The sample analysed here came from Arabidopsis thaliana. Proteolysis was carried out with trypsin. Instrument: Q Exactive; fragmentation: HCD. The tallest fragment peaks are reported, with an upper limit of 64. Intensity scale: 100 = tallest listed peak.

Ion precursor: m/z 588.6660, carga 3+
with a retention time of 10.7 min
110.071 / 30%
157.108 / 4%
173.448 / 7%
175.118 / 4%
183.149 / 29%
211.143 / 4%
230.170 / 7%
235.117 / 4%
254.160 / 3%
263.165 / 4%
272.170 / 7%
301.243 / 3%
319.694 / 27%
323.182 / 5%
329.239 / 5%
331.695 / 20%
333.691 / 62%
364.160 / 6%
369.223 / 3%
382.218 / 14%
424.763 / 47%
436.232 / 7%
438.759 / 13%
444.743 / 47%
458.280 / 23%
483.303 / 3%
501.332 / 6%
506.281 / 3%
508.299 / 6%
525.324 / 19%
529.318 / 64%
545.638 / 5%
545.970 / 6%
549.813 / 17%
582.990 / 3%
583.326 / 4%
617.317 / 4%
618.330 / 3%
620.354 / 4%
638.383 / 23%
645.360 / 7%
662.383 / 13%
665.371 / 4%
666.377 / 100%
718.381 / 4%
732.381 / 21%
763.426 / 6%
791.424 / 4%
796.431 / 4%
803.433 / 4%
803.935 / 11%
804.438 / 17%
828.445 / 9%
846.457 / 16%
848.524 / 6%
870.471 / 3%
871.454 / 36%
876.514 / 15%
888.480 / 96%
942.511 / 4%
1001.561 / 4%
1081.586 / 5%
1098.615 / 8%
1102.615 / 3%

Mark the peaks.
666.377 [b4]; 888.480 [y7]; 529.318 [b3]; 333.691 [b4++]; 444.743 [y7++]; 871.454 [y7-NH3]; 110.071 [imm H]; 183.149 [int(PI-CO)]; 458.280 [b2]; 638.383 [a4]; 331.695 [y5++]; 525.324 [y4]; 549.813 [y9++]; 876.514 [b6]; 382.218 [b5++]; 438.759 [b6++]; 662.383 [y5]; 1098.615 [y9]; 230.170 [tag ion]; 645.360 [y5-NH3]; 436.232 [y7-NH3++]; 272.170 [y2]; 508.299 [y4-NH3]; 763.426 [b5]; 364.160 [int(PEH)]; 329.239 [b1]; 1081.586 [y9-NH3]; 323.182 [y5-NH3++]; 157.108 [y1-H2O]; 175.118 [y1]; 583.326 [parent-NH3+++ isotope]; 791.424 [y6]; 211.143 [int(PI)]; 263.165 [y4++]; 617.317 [int(PEHPR)]; 1001.561 [y8]; 235.117 [int(HP)]; 718.381 [y12++]; 582.990 [parent-NH3+++]; 1102.615 [b8]; 870.471 [y7-H2O]; 254.160 [y2-H2O]; 301.243 [a1]

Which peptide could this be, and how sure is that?
(+229.16)-VEAHPIPEHPRPR, 99%

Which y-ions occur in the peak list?
y1, y2, y4, y5, y6, y7, y8, y9 and y12.

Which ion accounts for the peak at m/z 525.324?
The ion y4 gives the peak at m/z 525.324; it corresponds to the last 4 residues (PRPR), charge 1+.